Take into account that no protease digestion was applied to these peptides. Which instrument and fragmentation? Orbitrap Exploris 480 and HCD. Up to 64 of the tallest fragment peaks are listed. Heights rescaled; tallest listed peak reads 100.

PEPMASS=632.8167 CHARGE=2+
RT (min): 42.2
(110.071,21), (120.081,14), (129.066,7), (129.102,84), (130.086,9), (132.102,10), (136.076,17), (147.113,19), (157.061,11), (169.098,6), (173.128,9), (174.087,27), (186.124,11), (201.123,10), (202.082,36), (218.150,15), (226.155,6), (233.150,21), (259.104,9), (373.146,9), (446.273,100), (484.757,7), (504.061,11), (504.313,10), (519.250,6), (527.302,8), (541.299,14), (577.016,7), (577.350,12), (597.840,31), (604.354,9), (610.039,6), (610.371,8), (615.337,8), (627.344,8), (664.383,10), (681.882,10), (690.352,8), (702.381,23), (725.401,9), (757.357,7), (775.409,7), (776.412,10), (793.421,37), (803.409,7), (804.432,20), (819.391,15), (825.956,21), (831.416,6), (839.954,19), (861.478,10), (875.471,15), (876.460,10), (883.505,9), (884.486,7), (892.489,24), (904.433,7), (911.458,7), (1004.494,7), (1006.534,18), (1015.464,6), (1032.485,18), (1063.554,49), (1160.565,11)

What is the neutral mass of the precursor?
Neutral mass: 1263.619 Da; formula: (m/z − 1.00728) × 2.

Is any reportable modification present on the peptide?
No, none.

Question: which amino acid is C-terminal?
Leucine or isoleucine (L/I)

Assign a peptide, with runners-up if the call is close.
NSGNVERFQTL
Confidence: 99%

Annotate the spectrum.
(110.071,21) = ?, (120.081,14) = immonium F, (129.066,7) = ?, (129.102,84) = ?, (130.086,9) = ?, (132.102,10) = y1, (136.076,17) = ?, (147.113,19) = ?, (157.061,11) = ?, (169.098,6) = ?, (173.128,9) = ?, (174.087,27) = a2, (186.124,11) = ?, (201.123,10) = ?, (202.082,36) = b2, (218.150,15) = ?, (226.155,6) = ?, (233.150,21) = y2, (259.104,9) = b3, (373.146,9) = b4, (446.273,100) = ?, (484.757,7) = ?, (504.061,11) = ?, (504.313,10) = ?, (519.250,6) = ?, (527.302,8) = ?, (541.299,14) = ?, (577.016,7) = ?, (577.350,12) = ?, (597.840,31) = ?, (604.354,9) = ?, (610.039,6) = ?, (610.371,8) = ?, (615.337,8) = ?, (627.344,8) = ?, (664.383,10) = y5, (681.882,10) = ?, (690.352,8) = ?, (702.381,23) = ?, (725.401,9) = ?, (757.357,7) = b7, (775.409,7) = y6-18, (776.412,10) = ?, (793.421,37) = y6, (803.409,7) = ?, (804.432,20) = ?, (819.391,15) = ?, (825.956,21) = ?, (831.416,6) = ?, (839.954,19) = ?, (861.478,10) = ?, (875.471,15) = ?, (876.460,10) = ?, (883.505,9) = ?, (884.486,7) = ?, (892.489,24) = y7, (904.433,7) = b8, (911.458,7) = ?, (1004.494,7) = a9, (1006.534,18) = y8, (1015.464,6) = b9-17, (1032.485,18) = b9, (1063.554,49) = y9, (1160.565,11) = ?

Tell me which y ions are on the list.
y1, y2, y5, y6, y7, y8 and y9.

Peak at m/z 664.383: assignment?
m/z 664.383 is due to y5, that is, the last 5 residues (RFQTL), charge 1+.

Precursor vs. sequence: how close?
A theoretical m/z of 632.8177 puts the error at -1.5 ppm.